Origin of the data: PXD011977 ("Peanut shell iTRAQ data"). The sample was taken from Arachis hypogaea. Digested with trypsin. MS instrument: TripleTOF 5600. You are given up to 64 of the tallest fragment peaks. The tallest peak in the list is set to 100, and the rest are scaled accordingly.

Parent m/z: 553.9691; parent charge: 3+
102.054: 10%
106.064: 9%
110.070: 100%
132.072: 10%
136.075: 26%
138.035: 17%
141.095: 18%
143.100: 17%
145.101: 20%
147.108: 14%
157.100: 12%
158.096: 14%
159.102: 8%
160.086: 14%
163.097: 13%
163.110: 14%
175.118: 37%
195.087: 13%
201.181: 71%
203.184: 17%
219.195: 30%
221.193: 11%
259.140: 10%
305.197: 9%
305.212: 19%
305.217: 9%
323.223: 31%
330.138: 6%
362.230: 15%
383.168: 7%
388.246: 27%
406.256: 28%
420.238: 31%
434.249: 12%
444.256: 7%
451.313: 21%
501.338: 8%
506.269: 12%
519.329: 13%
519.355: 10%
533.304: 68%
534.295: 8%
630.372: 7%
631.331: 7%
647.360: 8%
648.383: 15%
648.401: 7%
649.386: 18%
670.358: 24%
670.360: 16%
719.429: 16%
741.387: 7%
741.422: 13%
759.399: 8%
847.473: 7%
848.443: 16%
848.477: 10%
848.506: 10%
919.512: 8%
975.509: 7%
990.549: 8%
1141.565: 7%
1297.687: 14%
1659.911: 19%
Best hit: [+304.2054]-TIEAEAAHGTVTR
Assignment confidence: 65%
Runners-up: [+304.2054]-TLEAEAAHGTVTR (confidence 35%)
The sequence fits with Ile and with Leu.
Peaks accounted for, assuming the first:
Imm-E 102.054
Imm-H 110.070
y1 175.118
y2-NH3 259.140
tag ion 305.212
b1 406.256
b2-H2O 501.338
y5 533.304
b3-H2O 630.372
b3 648.383
y6 670.360
b4 719.429
y7 741.387
b5 848.477
b6 919.512
b7 990.549
y11 1141.565